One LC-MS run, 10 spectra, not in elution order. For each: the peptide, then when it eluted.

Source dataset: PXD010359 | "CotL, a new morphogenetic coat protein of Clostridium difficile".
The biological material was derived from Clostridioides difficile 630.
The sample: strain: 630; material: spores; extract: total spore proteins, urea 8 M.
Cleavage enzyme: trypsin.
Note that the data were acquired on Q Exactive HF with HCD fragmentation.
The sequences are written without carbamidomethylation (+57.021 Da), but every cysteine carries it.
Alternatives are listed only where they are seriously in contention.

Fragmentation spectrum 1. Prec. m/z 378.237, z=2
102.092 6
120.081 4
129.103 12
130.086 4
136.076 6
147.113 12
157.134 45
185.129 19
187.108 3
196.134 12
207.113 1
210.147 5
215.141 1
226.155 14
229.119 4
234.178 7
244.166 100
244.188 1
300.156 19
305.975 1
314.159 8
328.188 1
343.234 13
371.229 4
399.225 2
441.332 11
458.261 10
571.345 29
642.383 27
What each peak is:
y_1 147.113
y_2 244.166
y_3 343.234
y_4 458.261
y_5 571.345
y_6 642.383
b_2 185.129
y_1-H2O 129.103
y_1-NH3 130.086
y_2-H2O 226.155
a_2 157.134
internal LD 229.119
internal ALD 300.156
internal LDV 328.188
internal ALDV 399.225
Best candidate: LALDVPK, firm, 99%
tR = 49.5 min

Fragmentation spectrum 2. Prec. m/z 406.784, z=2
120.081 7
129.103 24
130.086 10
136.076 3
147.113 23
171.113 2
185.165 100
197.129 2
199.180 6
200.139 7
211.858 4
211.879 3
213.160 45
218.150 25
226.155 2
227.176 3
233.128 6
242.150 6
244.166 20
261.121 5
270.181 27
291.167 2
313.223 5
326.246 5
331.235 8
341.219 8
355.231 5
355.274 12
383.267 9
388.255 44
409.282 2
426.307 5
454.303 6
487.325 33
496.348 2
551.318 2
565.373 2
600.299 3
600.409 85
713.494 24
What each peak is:
y_1 147.113
y_2 218.150
y_3 331.235
y_4 388.255
y_5 487.325
y_5 2+ 244.166
y_6 600.409
y_7 713.494
b_2 213.160
b_3 326.246
y_1-H2O 129.103
y_1-NH3 130.086
y_2-H2O 200.139
y_3-H2O 313.223
a_2 185.165
internal GL 171.113
internal LL-CO 199.180
internal LL 227.176
internal GLA 242.150
internal LVG 270.181
internal VGLA 341.219
internal LLVG 383.267
Best candidate: VLLVGLAK, firm, 99%
tR = 62.3 min

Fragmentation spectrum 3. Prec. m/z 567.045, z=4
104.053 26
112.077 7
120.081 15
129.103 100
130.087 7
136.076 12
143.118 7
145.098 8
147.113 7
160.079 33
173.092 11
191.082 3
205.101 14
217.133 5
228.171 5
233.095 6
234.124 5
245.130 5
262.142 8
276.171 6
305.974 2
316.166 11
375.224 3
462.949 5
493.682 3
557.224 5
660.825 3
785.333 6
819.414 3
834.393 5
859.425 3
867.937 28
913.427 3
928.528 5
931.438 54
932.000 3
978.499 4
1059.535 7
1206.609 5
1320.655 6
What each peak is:
y_1 147.113
y_2 262.142
y_3 375.224
y_7 834.393
y_8 931.438
y_9 1059.535
y_10 1206.609
y_11 1320.655
y_11 2+ 660.825
y_14 2+ 819.414
y_15 2+ 867.937
y_16 2+ 932.000
b_2 233.095
y_1-H2O 129.103
y_1-NH3 130.087
y_8-H2O 913.427
y_15-NH3 2+ 859.425
a_2 205.101
internal TA-CO 145.098
internal TA 173.092
internal PF-CO 217.133
internal VK 228.171
internal PF 245.130
internal FK 276.171
internal PFA 316.166
internal PSNEE 557.224
immonium M 104.053
immonium F 120.081
Best candidate: MTAVKPFAVNFKPSNEEIDK, firm, 99%
tR = 59.1 min

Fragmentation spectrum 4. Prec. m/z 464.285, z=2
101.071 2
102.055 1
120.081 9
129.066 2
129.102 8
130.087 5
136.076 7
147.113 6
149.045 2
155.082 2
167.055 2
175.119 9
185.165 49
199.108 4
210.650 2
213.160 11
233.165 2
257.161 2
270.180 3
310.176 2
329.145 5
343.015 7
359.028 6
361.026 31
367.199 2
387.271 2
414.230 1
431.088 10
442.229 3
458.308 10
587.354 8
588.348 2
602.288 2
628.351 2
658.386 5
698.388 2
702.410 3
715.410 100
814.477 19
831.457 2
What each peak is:
y_1 175.119
y_3 387.271
y_4 458.308
y_5 587.354
y_6 658.386
y_7 715.410
y_8 814.477
b_2 213.160
b_3 270.180
y_2-NH3 257.161
y_7-NH3 698.388
a_2 185.165
internal GA-CO 101.071
internal GA 129.066
internal GAEA 329.145
immonium E 102.055
Best candidate: IVGAEALVR, firm, 99%
tR = 47.9 min

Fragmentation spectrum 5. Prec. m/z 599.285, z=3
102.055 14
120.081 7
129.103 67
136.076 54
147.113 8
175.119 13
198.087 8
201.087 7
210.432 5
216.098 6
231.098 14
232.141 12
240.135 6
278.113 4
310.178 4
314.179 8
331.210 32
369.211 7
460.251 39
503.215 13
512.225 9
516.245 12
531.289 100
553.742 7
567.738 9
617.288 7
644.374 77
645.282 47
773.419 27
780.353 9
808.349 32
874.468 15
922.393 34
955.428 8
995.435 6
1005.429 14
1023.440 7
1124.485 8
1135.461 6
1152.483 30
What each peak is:
y_1 175.119
y_2 232.141
y_3 331.210
y_4 460.251
y_5 531.289
y_6 644.374
y_7 773.419
y_8 874.468
b_4 516.245
b_5 645.282
b_6 808.349
b_7 922.393
b_8 1023.440
b_8 2+ 512.225
b_9 1152.483
y_3-NH3 314.179
b_8-H2O 1005.429
b_8-H2O 2+ 503.215
b_9-NH3 1135.461
b_9-H2O 2+ 567.738
a_5 617.288
a_6 780.353
a_9 1124.485
internal NT-H2O 198.087
internal AE 201.087
internal NT 216.098
internal TE 231.098
internal YN 278.113
immonium E 102.055
immonium Y 136.076
Best candidate: TREEEYNTEIAEVGR, firm, 99%
tR = 38.0 min

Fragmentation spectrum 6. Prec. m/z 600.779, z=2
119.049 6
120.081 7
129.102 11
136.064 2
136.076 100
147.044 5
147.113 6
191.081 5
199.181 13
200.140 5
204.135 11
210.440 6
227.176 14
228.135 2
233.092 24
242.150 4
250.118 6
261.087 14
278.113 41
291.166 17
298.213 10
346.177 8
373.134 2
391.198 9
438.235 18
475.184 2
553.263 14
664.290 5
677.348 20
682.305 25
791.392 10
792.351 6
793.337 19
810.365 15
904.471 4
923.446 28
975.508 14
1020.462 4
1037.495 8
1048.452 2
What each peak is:
y_1 147.113
y_2 204.135
y_3 291.166
y_4 438.235
y_5 553.263
y_6 682.305
y_7 810.365
y_8 923.446
y_9 1037.495
b_2 278.113
b_3 391.198
y_1-H2O 129.102
y_6-H2O 664.290
y_7-H2O 792.351
y_7-NH3 793.337
y_9-NH3 1020.462
b_2-NH3 261.087
a_2 250.118
internal NL-CO 200.140
internal NL 228.135
internal LQ 242.150
internal QED 373.134
immonium F 120.081
immonium Y 136.076
Best candidate: YNLQEDFSGK, firm, 99%
Likely co-fragmented peptide: ILAINPGSTSTK, charge 2, m/z 601.34; its peaks: b_2 227.176, b_3 298.213, y_7 677.348, y_8 791.392, y_9 904.471, y_10 975.508
tR = 44.2 min

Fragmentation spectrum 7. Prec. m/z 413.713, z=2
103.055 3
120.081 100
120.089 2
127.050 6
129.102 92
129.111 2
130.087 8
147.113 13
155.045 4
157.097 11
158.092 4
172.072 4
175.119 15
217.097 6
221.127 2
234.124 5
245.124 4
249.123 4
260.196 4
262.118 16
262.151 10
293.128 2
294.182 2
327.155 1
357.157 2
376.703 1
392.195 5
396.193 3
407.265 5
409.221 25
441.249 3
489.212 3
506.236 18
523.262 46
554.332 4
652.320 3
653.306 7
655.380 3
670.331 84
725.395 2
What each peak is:
y_1 175.119
y_2 262.151
y_3 409.221
y_4 523.262
y_5 670.331
b_2 157.097
y_1-NH3 158.092
y_2-NH3 245.124
y_3-NH3 392.195
y_4-NH3 506.236
y_5-NH3 653.306
y_5-NH3 2+ 327.155
a_2 129.102
internal FN-CO 234.124
internal FN 262.118
immonium F 120.081
Best candidate: GVFNFSR, firm, 99%
tR = 50.9 min

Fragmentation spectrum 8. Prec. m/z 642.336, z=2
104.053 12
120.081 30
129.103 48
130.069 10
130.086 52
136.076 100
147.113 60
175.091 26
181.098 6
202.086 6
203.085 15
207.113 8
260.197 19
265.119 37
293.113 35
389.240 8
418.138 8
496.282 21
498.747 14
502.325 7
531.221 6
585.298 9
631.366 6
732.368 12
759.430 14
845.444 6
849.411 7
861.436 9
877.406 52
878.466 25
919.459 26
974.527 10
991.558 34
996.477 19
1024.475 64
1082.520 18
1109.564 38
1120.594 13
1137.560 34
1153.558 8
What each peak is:
y_1 147.113
y_2 260.197
y_7 878.466
y_8 991.558
y_8 2+ 496.282
y_9 1120.594
b_2 293.113
b_7 877.406
b_8 1024.475
b_9 1137.560
y_1-H2O 129.103
y_1-NH3 130.086
y_8-NH3 974.527
a_2 265.119
a_7 849.411
a_8 996.477
a_9 1109.564
immonium F 120.081
immonium Y 136.076
Best candidate: YEIGREEFLK, firm, 99%
Likely co-fragmented peptide: MAYCQEILEK, charge 2, m/z 642.80; its peaks: b_2 203.085, y_3 389.240, y_4 502.325, y_5 631.366, y_6 759.430, y_7 919.459, y_8 1082.520, y_9 1153.558
tR = 48.2 min

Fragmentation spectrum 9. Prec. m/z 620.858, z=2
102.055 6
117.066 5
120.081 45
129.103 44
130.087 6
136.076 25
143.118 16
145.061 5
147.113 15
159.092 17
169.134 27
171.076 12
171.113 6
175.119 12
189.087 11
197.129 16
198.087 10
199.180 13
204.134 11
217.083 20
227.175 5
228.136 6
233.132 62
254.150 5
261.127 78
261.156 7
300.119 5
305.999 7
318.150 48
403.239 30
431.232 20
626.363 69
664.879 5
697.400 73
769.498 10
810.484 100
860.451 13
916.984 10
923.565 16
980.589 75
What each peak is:
y_1 175.119
y_6 626.363
y_7 697.400
y_8 810.484
y_9 923.565
y_10 980.589
b_2 261.127
b_3 318.150
b_4 431.232
b_2-CH4SO 197.129
b_3-CH4SO 254.150
a_2 233.132
a_4 403.239
internal SG-CO 117.066
internal LG-CO 143.118
internal SG 145.061
internal LG 171.113
internal II-CO 199.180
internal II 227.175
Best candidate: M(ox)LGIIAPSGPLR, firm, 99%
tR = 70.0 min

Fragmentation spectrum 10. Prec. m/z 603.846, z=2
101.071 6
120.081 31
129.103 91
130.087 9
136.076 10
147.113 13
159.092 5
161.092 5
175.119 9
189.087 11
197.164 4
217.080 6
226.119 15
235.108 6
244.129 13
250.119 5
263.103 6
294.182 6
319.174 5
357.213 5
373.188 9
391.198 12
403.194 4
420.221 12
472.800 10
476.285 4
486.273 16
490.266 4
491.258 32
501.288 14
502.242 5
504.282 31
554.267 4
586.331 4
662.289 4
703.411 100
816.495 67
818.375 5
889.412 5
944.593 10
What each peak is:
y_1 175.119
y_3 319.174
y_4 420.221
y_5 491.258
y_7 703.411
y_8 816.495
y_9 944.593
y_9 2+ 472.800
b_2 263.103
b_3 391.198
b_4 504.282
y_4-NH3 403.194
b_3-H2O 373.188
b_4-H2O 486.273
a_2 235.108
a_4 476.285
internal DK 244.129
internal DKL 357.213
immonium F 120.081
Best candidate: FDKLVIATGSR, firm, 99%
tR = 43.5 min